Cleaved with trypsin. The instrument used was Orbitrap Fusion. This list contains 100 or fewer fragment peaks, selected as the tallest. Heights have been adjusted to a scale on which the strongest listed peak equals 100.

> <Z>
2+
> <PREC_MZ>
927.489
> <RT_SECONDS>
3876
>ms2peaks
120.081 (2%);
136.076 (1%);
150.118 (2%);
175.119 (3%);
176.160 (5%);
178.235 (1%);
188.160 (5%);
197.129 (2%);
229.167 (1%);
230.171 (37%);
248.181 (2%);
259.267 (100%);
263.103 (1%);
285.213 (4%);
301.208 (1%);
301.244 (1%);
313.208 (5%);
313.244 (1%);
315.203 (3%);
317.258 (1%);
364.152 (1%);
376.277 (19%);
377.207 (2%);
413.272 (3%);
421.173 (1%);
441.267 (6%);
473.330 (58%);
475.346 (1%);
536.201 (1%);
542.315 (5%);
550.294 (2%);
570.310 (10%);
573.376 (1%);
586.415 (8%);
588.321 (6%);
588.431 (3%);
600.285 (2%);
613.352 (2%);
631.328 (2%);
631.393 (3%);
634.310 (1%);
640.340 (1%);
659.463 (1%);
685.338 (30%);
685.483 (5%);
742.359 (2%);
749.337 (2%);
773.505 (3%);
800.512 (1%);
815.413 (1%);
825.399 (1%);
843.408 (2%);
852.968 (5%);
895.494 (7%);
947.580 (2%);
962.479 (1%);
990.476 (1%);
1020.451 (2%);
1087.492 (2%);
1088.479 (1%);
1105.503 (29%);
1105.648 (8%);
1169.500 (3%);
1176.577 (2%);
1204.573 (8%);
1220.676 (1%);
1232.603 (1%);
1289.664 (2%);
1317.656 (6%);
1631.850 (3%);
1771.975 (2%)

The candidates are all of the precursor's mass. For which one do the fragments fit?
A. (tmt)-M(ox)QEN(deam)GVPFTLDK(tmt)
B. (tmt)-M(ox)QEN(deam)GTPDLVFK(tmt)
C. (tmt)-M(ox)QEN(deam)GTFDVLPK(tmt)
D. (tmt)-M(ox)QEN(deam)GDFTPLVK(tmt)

C
Count the b and y ions that match: 6 for A, 7 for B, 12 for C and 10 for D.

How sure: very high, 99%
Ion assignments:
376.277 → y1
473.330 → y2
586.415 → y3
685.483 → y4
800.512 → y5
947.580 → y6
1105.648 → y8
1220.676 → y9
377.207 → b1
634.310 → b3
749.337 → b4
1169.500 → b8
441.267 → b2-CH4SO
570.310 → b3-CH4SO
685.338 → b4-CH4SO
742.359 → b5-CH4SO
843.408 → b6-CH4SO
990.476 → b7-CH4SO
1105.503 → b8-CH4SO
1204.573 → b9-CH4SO
1317.656 → b10-CH4SO
895.494 → precursor-CH4SO²⁺
364.152 → int. TFD
421.173 → int. N(deam)GTF
120.081 → immonium F
230.171 → intact tag